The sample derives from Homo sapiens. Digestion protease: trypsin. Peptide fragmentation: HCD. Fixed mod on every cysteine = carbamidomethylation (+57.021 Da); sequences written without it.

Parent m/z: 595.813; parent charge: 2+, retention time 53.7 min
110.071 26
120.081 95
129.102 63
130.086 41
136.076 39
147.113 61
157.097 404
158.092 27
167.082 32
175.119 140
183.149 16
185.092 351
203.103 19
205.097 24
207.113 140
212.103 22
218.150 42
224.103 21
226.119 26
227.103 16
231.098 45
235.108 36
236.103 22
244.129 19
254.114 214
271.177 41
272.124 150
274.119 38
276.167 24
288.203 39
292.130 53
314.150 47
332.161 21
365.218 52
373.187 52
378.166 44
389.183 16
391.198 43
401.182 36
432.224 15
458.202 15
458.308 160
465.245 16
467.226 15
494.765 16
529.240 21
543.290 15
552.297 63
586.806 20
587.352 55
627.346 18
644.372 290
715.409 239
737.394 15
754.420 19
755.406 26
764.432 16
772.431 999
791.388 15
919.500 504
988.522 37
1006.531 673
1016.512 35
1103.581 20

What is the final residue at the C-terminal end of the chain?
R, that is, arginine.

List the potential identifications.
1. SPSFGAGEGLLR	99%

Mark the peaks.
175.119 [y1] | 288.203 [y2] | 458.308 [y4] | 587.352 [y5] | 644.372 [y6] | 715.409 [y7] | 772.431 [y8] | 919.500 [y9] | 1006.531 [y10] | 1103.581 [y11] | 552.297 [y11(2+)] | 185.092 [b2] | 272.124 [b3] | 1016.512 [b11] | 158.092 [y1-NH3] | 271.177 [y2-NH3] | 627.346 [y6-NH3] | 754.420 [y8-H2O] | 755.406 [y8-NH3] | 988.522 [y10-H2O] | 494.765 [y10-H2O(2+)] | 543.290 [y11-H2O(2+)] | 167.082 [b2-H2O] | 254.114 [b3-H2O] | 401.182 [b4-H2O] | 458.202 [b5-H2O] | 529.240 [b6-H2O] | 157.097 [a2] | 244.129 [a3] | 586.806 [precursor-H2O(2+)] | 205.097 [int FG] | 207.113 [int SF-CO] | 235.108 [int SF] | 274.119 [int SFG-H2O] | 292.130 [int SFG] | 314.150 [int PSF-H2O] | 332.161 [int PSF] | 389.183 [int PSFG] | 120.081 [imm F]

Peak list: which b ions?
b2, b3 and b11.

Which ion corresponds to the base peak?
m/z 772.431 is due to y8, that is, the last 8 residues (GAGEGLLR), charge 1+.

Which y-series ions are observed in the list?
y1, y2, y4, y5, y6, y7, y8, y9, y10 and y11.